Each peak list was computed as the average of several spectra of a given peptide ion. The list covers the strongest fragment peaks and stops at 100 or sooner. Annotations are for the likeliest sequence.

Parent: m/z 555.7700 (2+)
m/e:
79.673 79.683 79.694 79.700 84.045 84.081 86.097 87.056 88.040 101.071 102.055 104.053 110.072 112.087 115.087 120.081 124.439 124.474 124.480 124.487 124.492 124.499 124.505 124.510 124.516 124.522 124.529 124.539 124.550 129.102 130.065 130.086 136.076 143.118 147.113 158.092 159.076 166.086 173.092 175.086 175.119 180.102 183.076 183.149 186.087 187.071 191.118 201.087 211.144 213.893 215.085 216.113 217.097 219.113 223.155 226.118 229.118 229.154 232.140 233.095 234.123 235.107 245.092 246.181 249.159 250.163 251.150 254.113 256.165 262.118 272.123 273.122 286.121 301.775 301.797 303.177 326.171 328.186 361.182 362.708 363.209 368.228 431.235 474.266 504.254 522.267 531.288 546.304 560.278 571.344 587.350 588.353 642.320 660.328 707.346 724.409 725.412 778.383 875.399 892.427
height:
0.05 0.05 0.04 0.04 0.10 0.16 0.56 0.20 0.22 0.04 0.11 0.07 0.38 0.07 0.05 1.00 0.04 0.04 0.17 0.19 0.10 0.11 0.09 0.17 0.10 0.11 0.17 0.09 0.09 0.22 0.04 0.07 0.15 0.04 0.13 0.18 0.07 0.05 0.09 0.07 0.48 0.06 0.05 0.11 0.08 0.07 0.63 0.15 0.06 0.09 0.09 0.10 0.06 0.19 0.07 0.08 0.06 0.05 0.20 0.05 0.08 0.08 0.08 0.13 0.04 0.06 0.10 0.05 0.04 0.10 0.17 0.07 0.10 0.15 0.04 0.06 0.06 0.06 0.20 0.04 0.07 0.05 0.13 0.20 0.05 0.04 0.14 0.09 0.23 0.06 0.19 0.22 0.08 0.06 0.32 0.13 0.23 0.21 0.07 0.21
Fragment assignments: y1 +R (175.119) | y2 +Q (303.177) | y3 +Q (431.235) | y4 +E (560.278) | y5 +F (707.346) | y6 +A (778.383) | y7 +N (892.427) | b2 +AF (219.113) | y1-17 (158.092) | y7-17 (875.399) | a2 (191.118) | Imm-E-18 (84.045) | Imm-N (87.056) | Imm-Q (101.071) | Imm-E (102.055) | Imm-R-17 (112.087) | Imm-F (120.081)
Suggested sequence: AFNAFEQQR (prob. 0.99)
Formula: C49H71N15O15
Calculated mass: 1109.5254 Da
Matched intensity: 33%
From protein: Cytochrome c-type biogenesis protein CcmH (ccmH, P0ABM9)
Species: Escherichia coli
Order not fixed by the main ion series: A1-F2

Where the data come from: Material from Escherichia coli was analysed. These are HCD spectra.